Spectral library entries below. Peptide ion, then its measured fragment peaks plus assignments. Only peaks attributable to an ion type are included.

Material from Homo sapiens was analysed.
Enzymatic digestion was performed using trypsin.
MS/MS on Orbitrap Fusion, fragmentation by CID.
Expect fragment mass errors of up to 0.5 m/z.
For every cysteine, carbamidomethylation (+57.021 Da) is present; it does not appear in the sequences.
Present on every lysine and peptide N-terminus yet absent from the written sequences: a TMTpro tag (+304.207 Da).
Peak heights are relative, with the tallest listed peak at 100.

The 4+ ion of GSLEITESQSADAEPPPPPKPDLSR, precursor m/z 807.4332
* 656.03 -> 6 (y9++)
* 691.43 -> 5 (b4+)
* 753.19 -> 100 (y11++ or b12-H2O++)
* 786.39 -> 2 (b5-H2O+)
* 788.60 -> 3 (b13-H2O++)
* 797.48 -> 9 (b13++)
* 853.25 -> 9 (y13++ or b14-H2O++)
* 861.85 -> 9 (b14++)
* 946.36 -> 4 (y15++)
* 989.96 -> 4 (y16++)
* 1034.62 -> 8 (b7+)
* 1035.65 -> 3 (b7+ M+1)
* 1249.67 -> 3 (b9+)
* 1722.89 -> 4 (b14+)
* 1723.82 -> 2 (b14+ M+1)
How sure: 99%